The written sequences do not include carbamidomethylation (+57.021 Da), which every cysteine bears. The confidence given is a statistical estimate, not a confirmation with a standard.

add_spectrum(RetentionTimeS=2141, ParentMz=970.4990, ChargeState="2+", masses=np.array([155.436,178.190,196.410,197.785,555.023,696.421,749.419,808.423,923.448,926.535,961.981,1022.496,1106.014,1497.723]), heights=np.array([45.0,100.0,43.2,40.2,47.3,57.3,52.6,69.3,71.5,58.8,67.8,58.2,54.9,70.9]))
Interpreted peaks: 808.423 y8, 923.448 y9, 1022.496 y10, 1497.723 y15, 961.981 precursor-17^2
ID: KVSQSTSSLVDTSVSATSR (weak)
Observed mass: 1938.983 Da

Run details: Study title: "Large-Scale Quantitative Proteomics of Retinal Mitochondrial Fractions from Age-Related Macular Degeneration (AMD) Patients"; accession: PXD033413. The sample material stems from Homo sapiens. Enzymatic digestion was performed using trypsin. Acquired on Orbitrap Fusion Lumos.